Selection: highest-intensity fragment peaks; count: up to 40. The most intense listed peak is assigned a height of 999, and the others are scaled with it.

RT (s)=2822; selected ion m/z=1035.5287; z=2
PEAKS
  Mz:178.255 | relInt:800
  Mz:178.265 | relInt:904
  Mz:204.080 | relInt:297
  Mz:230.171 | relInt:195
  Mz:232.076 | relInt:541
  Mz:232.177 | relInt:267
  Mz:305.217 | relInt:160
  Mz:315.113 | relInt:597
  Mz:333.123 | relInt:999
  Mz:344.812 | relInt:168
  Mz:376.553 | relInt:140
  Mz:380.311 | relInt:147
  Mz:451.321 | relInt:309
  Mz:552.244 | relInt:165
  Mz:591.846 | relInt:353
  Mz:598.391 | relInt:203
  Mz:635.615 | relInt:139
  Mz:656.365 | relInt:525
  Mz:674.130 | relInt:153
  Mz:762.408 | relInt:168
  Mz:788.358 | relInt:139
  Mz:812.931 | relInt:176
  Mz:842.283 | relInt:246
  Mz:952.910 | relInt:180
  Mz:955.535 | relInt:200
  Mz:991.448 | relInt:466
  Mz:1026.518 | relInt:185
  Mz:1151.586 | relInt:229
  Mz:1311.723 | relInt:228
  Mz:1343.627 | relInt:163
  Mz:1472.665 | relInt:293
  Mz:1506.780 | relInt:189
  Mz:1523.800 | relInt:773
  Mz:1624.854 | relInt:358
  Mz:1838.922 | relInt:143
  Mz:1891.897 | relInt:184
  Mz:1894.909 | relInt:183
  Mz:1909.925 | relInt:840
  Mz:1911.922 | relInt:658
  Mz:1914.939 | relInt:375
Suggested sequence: C(cam)ATITPDEARVEEFK(tmtpro) - 99%
PTMs: carbamidomethylation on C1 and a TMTpro tag on K15; Formula: C83[13C]7H145N21[15N]2O30S; Theoretical neutral mass: 2069.0424 Da; Precursor error: +0.2 ppm; Precursor neutral mass: 2069.043 Da
Peak assignments:
- a2, 204.080
- b2, 232.076
- tag ion, 305.217
- b3-H2O, 315.113
- b3, 333.123
- y1, 451.321
- y7++, 591.846
- y2, 598.391
- y8++, 656.365
- y10++, 762.408
- y11++, 812.931
- y5, 955.535
- parent-H2O++, 1026.518
- y8, 1311.723
- b12, 1343.627
- b13, 1472.665
- y10-NH3, 1506.780
- y10, 1523.800
- y11, 1624.854

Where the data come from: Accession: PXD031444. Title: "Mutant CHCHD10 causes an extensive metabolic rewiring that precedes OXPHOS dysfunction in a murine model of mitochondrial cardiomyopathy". Sample organism: Mus musculus. Conditions of this sample: material: heart. The proteins had been digested by trypsin. The instrument was Orbitrap Fusion Lumos, and the fragmentation method was HCD.